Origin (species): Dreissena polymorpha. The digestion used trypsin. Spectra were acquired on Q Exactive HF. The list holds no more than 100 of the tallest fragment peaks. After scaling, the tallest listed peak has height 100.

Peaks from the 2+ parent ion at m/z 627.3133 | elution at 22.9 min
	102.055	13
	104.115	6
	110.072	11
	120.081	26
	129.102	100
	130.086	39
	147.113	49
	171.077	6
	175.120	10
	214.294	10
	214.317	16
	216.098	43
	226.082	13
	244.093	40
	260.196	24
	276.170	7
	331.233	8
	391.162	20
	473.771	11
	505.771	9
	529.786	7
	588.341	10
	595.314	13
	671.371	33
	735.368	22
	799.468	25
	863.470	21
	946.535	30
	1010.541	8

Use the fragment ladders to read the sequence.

Charge 2+ and m/z 627.3133 put the neutral mass of the precursor at 1252.612 Da.

The y ladder begins at 19.018 (water plus a proton) and is read from the C-terminus:
y1 147.113: +128.095 = K
y2 260.196: +113.083 = L/I
y3 331.233: +71.037 = A
y5 588.341: +257.108 = a mass that would fit A + W, or E + Q
y6 735.368: +147.027 = M(+15.99)
y7 863.470: +128.102 = K
y8 1010.541: +147.071 = F
MH+ exceeds the last y ion by 243.08, corresponding to a mass that would fit D + Q, or E + N

The b series is read from the N-terminus and starts from a proton (1.007):
b2 244.093: +243.086 = a mass that would fit D + Q, or E + N, or G + W
b3 391.162: +147.069 = F

Putting the steps together: <243.086>FKM(ox)<257.108>ALK. This is not a full sequence. I and L are not distinguished.

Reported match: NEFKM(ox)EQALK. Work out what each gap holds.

243.086 = NE (calculated 243.086)
257.108 = EQ (calculated 257.101)
Calculated mass 1252.612 Da; observed 1252.612 Da.

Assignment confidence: very high
Peak annotations: [(102.055, "E immonium"), (120.081, "F immonium"), (129.102, "y1-H2O"), (130.086, "y1-NH3"), (147.113, "y1"), (216.098, "a2"), (226.082, "b2-H2O"), (244.093, "b2"), (260.196, "y2"), (276.170, "internal-FK"), (331.233, "y3"), (391.162, "b3"), (473.771, "y8-CH4SO^2+"), (505.771, "y8^2+"), (588.341, "y5"), (595.314, "parent-CH4SO^2+"), (671.371, "y6-CH4SO"), (735.368, "y6"), (799.468, "y7-CH4SO"), (863.470, "y7"), (946.535, "y8-CH4SO"), (1010.541, "y8")]